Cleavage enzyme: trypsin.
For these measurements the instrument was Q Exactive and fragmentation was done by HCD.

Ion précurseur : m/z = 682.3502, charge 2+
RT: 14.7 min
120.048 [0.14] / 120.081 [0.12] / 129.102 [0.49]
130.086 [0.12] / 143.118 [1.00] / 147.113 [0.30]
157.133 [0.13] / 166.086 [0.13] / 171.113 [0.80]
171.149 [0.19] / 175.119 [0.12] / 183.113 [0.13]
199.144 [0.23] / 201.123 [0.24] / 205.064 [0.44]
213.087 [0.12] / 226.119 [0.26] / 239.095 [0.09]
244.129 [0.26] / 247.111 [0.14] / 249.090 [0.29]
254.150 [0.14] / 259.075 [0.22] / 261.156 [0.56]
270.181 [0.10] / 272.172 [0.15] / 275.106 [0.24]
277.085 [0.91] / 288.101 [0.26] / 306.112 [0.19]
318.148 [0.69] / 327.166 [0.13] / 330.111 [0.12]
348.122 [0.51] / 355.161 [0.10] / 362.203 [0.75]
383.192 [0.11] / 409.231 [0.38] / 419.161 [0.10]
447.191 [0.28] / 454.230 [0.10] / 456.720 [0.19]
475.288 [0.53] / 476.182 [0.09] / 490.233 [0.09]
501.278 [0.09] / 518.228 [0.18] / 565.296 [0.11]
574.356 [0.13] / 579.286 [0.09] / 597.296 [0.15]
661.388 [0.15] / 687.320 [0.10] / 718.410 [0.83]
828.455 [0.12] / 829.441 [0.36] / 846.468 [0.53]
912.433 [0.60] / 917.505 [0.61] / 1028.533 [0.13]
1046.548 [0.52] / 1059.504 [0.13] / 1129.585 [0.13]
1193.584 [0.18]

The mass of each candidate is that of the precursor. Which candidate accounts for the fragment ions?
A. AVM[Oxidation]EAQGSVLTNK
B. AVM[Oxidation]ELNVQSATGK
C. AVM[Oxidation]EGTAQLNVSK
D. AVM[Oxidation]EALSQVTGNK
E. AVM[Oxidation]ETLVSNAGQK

AVM[Oxidation]EAQGSVLTNK, option A. Count the b and y ions that match: 16 for A, 9 for B, 8 for C, 11 for D and 8 for E.

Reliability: 0.99
Fragment matches: a2 (143.12); internal M[Oxidation]E (277.09); y7 (718.41); b2 (171.11); y3 (362.20); b3 (318.15); y9 (917.51); y2 (261.16); y8 (846.47); y4 (475.29); y10 (1046.55); internal M[Oxidation]EA (348.12); y1-H2O (129.10); y8-NH3 (829.44); y1 (147.11); internal M[Oxidation]E-CO (249.09); b4 (447.19); y2-NH3 (244.13); internal M[Oxidation]E-H2O (259.08); b5 (518.23); y11 (1193.58); y6 (661.39); y11++ (597.30); b3-CH4SO (254.15); internal VM[Oxidation] (247.11); y11-CH4SO (1129.59); y5 (574.36); y10-H2O (1028.53); y8-H2O (828.46); y1-NH3 (130.09); internal M[Oxidation]EA-H2O (330.11); y11-CH4SO++ (565.30); b4-CH4SO (383.19); b5-CH4SO (454.23); internal M[Oxidation]EAQ (476.18); a5 (490.23)
Looks chimeric with: M[Oxidation]GTFPQYDHPR/2 at m/z 682.81, with y1 (175.12); b2 (205.06); y2 (272.17); b3 (306.11); y3 (409.23); y5 (687.32); y7 (912.43); y8 (1059.50)